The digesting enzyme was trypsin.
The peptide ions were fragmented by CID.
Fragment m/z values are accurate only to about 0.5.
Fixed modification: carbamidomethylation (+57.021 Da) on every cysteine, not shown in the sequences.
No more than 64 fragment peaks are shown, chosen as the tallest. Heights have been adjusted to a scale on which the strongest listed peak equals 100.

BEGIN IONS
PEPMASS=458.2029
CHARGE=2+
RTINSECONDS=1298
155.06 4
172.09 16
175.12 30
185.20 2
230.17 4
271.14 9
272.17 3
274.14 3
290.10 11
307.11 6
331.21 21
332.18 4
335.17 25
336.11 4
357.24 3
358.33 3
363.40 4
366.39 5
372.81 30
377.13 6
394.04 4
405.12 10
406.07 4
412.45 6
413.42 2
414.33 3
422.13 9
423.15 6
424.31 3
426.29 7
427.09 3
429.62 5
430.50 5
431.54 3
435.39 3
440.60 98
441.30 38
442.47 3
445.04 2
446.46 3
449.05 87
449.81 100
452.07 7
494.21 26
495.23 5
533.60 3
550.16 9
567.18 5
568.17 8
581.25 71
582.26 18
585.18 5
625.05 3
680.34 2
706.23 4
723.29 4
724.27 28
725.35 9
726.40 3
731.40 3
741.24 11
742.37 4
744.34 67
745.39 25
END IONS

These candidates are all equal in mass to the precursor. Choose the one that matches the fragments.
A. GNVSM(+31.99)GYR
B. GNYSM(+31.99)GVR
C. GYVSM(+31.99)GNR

The answer is B. The counts of b and y ions that match are 8 for A, 13 for B and 3 for C.

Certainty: 90%
Peak identities:
  175.12 y(1)
  274.14 y(2)
  331.21 y(3)
  494.21 y(4)
  581.25 y(5)
  744.34 y(6)
  372.81 y(6)^2
  172.09 b(2)
  335.17 b(3)
  422.13 b(4)
  585.18 b(5)
  741.24 b(7)
  155.06 b(2)-17
  405.12 b(4)-17
  567.18 b(5)-18
  568.17 b(5)-17
  723.29 b(7)-18
  724.27 b(7)-17
  307.11 a(3)
  449.05 prec-18^2
  495.23 y(4) M+1
  582.26 y(5) M+1
  725.35 b(7)-17 M+1
  742.37 b(7) M+1
  745.39 y(6) M+1